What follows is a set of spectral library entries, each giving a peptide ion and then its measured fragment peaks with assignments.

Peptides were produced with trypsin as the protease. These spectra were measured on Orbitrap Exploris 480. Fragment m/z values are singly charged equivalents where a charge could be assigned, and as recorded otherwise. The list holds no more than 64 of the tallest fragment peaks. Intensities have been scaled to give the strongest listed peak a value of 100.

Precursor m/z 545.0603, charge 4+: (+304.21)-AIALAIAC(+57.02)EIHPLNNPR
110.071 (int. 29) [immonium H]
111.044 (int. 6)
113.059 (int. 3)
120.080 (int. 7)
155.070 (int. 7)
157.133 (int. 18) [int(IA-CO)]
159.091 (int. 3)
159.832 (int. 3)
178.791 (int. 3)
185.128 (int. 13) [int(IA)]
188.596 (int. 3)
192.826 (int. 3)
215.048 (int. 4)
227.073 (int. 3)
227.083 (int. 16)
230.170 (int. 4)
232.074 (int. 5) [int(AC(+57.02))]
235.118 (int. 4) [int(HP)]
240.764 (int. 3)
241.627 (int. 2)
270.108 (int. 4)
272.171 (int. 8) [y2]
290.080 (int. 10) [int(C(+57.02)E)]
296.270 (int. 3)
305.214 (int. 3) [intact tag]
348.255 (int. 3) [a1]
361.116 (int. 15) [int(AC(+57.02)E)]
376.251 (int. 22) [b1]
388.286 (int. 3)
403.164 (int. 4) [int(C(+57.02)EI)]
413.612 (int. 3)
423.524 (int. 3)
439.231 (int. 3) [int(PLNN)]
461.338 (int. 3) [a2]
466.089 (int. 2)
474.199 (int. 6) [int(IAC(+57.02)E)]
489.334 (int. 36) [b2]
491.277 (int. 3)
524.351 (int. 3)
532.377 (int. 3) [a3]
540.225 (int. 3) [int(C(+57.02)EIH)]
559.371 (int. 3)
560.372 (int. 82) [b3]
577.875 (int. 3)
595.498 (int. 3)
595.637 (int. 3)
611.261 (int. 8)
613.341 (int. 6) [y5]
625.306 (int. 8) [y10(2+)]
660.826 (int. 6) [y11(2+)]
673.455 (int. 24) [b4]
696.351 (int. 2)
704.528 (int. 3)
710.393 (int. 100) [y6]
717.367 (int. 4) [y12(2+)]
744.493 (int. 14) [b5]
779.829 (int. 3)
784.110 (int. 3)
847.451 (int. 50) [y7]
960.536 (int. 11) [y8]
1089.572 (int. 3) [y9]
1180.949 (int. 3)
1672.701 (int. 3)
1855.959 (int. 3)
Certainty: firm, 99%

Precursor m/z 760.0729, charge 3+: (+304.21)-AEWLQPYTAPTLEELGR
110.071 (int. 19)
136.075 (int. 22) [immonium Y]
137.709 (int. 12)
159.091 (int. 71) [immonium W]
175.118 (int. 19) [y1]
180.277 (int. 12)
186.775 (int. 19)
194.196 (int. 12)
210.024 (int. 13)
210.159 (int. 14)
227.074 (int. 51)
227.085 (int. 45)
230.113 (int. 22)
233.128 (int. 18)
234.835 (int. 12)
281.643 (int. 12)
364.696 (int. 13)
376.252 (int. 14) [b1]
398.999 (int. 12)
447.777 (int. 17)
451.318 (int. 13)
474.266 (int. 15) [y4]
505.293 (int. 54) [b2]
663.376 (int. 20) [a3]
691.371 (int. 100) [b3]
804.454 (int. 47) [b4]
880.394 (int. 13)
891.465 (int. 14)
910.268 (int. 21)
914.491 (int. 43) [y8]
915.492 (int. 56) [b5-NH3]
932.511 (int. 16) [b5]
933.516 (int. 20)
959.439 (int. 14)
994.232 (int. 13)
1087.577 (int. 31)
1116.834 (int. 15)
1155.847 (int. 15)
1346.694 (int. 71) [y12]
1348.684 (int. 16)
1366.354 (int. 14)
1796.202 (int. 13)
1937.224 (int. 13)
2340.447 (int. 16)
Certainty: firm, 99%

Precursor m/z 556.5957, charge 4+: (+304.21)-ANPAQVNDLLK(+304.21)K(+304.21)
114.255 (int. 2)
114.259 (int. 2)
117.348 (int. 2)
146.308 (int. 2)
150.075 (int. 2)
183.112 (int. 4)
200.138 (int. 2)
210.025 (int. 7)
219.850 (int. 2)
227.080 (int. 29)
230.077 (int. 6) [int(ND)]
230.170 (int. 10)
239.667 (int. 4)
244.677 (int. 2)
257.619 (int. 4)
283.692 (int. 2)
296.641 (int. 2)
297.154 (int. 5) [int(PAQ)]
305.213 (int. 13) [intact tag]
321.210 (int. 2)
323.224 (int. 6)
329.694 (int. 7)
348.254 (int. 2) [a1]
356.069 (int. 2)
372.250 (int. 2)
376.250 (int. 5) [b1]
388.287 (int. 4)
390.602 (int. 2)
442.313 (int. 11) [y2(2+)]
451.319 (int. 17) [y1]
452.281 (int. 18)
462.298 (int. 4) [a2]
469.305 (int. 3)
483.302 (int. 9)
489.289 (int. 2)
490.293 (int. 100) [b2]
542.841 (int. 10)
548.371 (int. 5)
587.345 (int. 20) [b3]
612.910 (int. 6) [y5(2+)]
630.388 (int. 4) [a4]
658.382 (int. 24) [b4]
661.455 (int. 24)
774.491 (int. 5) [y8-H2O(2+)]
786.440 (int. 9) [b5]
808.522 (int. 3)
840.577 (int. 2)
878.751 (int. 3)
952.587 (int. 12)
955.599 (int. 3)
956.534 (int. 3)
956.605 (int. 40)
957.535 (int. 3)
996.703 (int. 18) [y3]
1109.787 (int. 14) [y4]
1112.728 (int. 97)
1164.283 (int. 2)
1283.273 (int. 2)
1317.397 (int. 2)
1338.855 (int. 23) [y6]
1405.882 (int. 2)
1437.927 (int. 9) [y7]
1813.075 (int. 2)
2140.867 (int. 2)
Certainty: firm, 99%